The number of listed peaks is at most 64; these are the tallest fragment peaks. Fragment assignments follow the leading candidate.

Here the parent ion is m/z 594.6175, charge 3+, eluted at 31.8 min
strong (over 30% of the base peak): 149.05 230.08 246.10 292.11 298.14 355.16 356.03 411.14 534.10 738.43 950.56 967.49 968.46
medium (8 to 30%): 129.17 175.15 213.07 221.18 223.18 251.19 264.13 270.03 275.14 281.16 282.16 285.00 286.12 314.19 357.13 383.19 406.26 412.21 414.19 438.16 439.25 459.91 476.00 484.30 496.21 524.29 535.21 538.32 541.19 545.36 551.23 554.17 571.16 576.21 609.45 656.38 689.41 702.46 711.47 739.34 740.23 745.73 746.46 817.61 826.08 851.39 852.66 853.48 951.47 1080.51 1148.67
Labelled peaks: y2+ (230.08), y5+ (554.17), y6++ (356.03), y8+ (967.49), y8++ (484.30), y9+ (1080.51), y9++ (541.19), y10++ (609.45), y11++ (689.41), y12++ (745.73), y13++ (826.08), b2+ (292.11), y2-NH3+ (213.07), a2+ (264.13), y8+ M+1 (968.46)
ID: MC(cam)IC(cam)HLPC(cam)RPVKPN
Confidence: confident, 99%
Chemical formula: C74H124N24O19S4; Bonds covered: 9 of 13; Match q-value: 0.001; Protein's organism: Homo sapiens; Precursor neutral mass: 1780.831 Da; Termini: one end was not made by the enzyme; Order not fixed by the main ion series: P7-C8, P10-K12, P13-N14

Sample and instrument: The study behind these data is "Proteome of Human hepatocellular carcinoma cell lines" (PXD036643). Biological source: Homo sapiens. Experimental condition: run type: fraction series; strain: HCCLM3; material: cultured cells; health: hepatocellular carcinoma; medium: DMEM with 10% fetal bovine serum; extract: whole-cell lysate tryptic peptides, high-pH reversed-phase fractionated; fraction: 6. Digestion: trypsin. Acquired on Q Exactive HF with HCD. Fragment tolerance: 0.5 m/z.